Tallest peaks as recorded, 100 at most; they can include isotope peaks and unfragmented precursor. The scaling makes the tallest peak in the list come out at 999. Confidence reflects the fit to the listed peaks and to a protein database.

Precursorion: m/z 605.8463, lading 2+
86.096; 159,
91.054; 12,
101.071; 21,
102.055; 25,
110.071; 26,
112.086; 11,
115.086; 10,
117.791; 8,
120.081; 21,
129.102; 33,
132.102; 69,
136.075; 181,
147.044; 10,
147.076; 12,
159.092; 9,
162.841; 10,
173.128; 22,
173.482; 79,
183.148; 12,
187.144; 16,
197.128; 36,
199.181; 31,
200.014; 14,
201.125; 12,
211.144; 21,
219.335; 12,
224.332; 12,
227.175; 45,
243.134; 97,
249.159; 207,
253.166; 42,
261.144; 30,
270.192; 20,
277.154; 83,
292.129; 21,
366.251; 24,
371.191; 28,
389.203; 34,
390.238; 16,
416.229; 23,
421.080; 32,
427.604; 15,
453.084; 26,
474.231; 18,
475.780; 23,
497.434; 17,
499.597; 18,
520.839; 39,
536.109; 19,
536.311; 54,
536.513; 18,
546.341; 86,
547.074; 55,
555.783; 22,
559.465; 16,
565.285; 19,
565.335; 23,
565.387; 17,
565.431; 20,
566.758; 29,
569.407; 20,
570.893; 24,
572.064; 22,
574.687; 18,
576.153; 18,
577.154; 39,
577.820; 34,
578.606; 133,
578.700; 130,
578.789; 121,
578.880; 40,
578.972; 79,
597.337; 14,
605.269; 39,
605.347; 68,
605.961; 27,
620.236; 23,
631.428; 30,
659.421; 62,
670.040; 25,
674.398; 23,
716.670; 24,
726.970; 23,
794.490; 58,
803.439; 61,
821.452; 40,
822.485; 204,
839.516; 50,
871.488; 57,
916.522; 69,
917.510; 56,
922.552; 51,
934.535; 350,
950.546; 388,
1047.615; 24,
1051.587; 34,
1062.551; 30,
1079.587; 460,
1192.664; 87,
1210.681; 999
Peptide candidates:
  YIIRIYQEL, probability 99%
PTMs: none
Mass error: +1.9 ppm
Organism: Homo sapiens
Marked peaks:
mz,ion
132.10,y_1+ +L
261.14,y_2+ +E
389.20,y_3+ +Q
821.45,y_6+ +RIY
934.54,y_7+ +I
1047.62,y_8+ +I
277.15,b_2+ +YI
390.24,b_3+ +I
546.34,b_4+ +R
659.42,b_5+ +I
822.49,b_6+ +Y
950.55,b_7+ +Q
475.78,b_7++
1079.59,b_8+ +E
243.13,y_2-H2O+
371.19,y_3-H2O+
803.44,y_6-H2O+
916.52,y_7-H2O+
917.51,y_7-NH3+
1062.55,b_8-NH3+
249.16,a_2+
631.43,a_5+
794.49,a_6+
922.55,a_7+
1051.59,a_8+
597.34,prec-NH3++
1210.68,prec+
199.18,internal II-CO
227.18,internal II
270.19,internal IR
292.13,internal YQ
86.10,imm L/I
101.07,imm Q
102.06,imm E
112.09,imm R-NH3
136.08,imm Y

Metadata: Species of origin: Homo sapiens. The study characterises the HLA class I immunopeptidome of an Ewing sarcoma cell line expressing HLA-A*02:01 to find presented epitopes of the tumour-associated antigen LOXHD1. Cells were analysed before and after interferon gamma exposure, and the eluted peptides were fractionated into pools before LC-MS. The sample: run type: fraction series; strain: SK-N-MC expressing HLA-A*02:01; material: cells; health: Ewing sarcoma; treatment: untreated; extract: HLA class I peptides (bb7.2 immunoprecipitation); fraction: 10. Protease digestion: not performed. Measured on Orbitrap Fusion.